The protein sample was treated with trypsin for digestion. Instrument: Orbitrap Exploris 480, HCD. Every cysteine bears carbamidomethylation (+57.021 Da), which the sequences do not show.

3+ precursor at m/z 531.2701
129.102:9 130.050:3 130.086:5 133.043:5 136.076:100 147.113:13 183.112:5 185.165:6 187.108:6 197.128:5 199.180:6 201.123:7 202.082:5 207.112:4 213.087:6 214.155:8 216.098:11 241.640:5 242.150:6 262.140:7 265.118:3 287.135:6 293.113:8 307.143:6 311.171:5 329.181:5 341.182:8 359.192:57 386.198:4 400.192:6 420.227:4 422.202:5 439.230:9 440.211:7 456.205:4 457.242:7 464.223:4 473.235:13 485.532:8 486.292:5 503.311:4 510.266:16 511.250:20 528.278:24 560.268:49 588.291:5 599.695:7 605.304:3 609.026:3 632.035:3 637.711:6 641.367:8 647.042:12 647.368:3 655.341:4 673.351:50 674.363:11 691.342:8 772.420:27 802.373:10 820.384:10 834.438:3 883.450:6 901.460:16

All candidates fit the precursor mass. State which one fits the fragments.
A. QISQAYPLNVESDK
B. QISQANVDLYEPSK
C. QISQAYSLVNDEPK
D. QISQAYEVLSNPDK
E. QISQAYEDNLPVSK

It's D: QISQAYEVLSNPDK. In terms of matched b and y ions, the counts are 8 for A, 5 for B, 8 for C, 14 for D and 9 for E.

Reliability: 0.99
Peaks accounted for:
y1: 147.113
y2: 262.140
y3: 359.192
y4: 473.235
y5: 560.268
y6: 673.351
y7: 772.420
y8: 901.460
b2: 242.150
b3: 329.181
b4: 457.242
b5: 528.278
b6: 691.342
b7: 820.384
y1-H2O: 129.102
y1-NH3: 130.086
y3-H2O: 341.182
y4-NH3: 456.205
y6-H2O: 655.341
y8-H2O: 883.450
b3-H2O: 311.171
b4-H2O: 439.230
b4-NH3: 440.211
b5-H2O: 510.266
b5-NH3: 511.250
b7-H2O: 802.373
a2: 214.155
int IS-H2O: 183.112
int IS: 201.123
int SN: 202.082
int PD: 213.087
int SQ: 216.098
int YE-CO: 265.118
int SQA: 287.135
int YE: 293.113
immonium Y: 136.076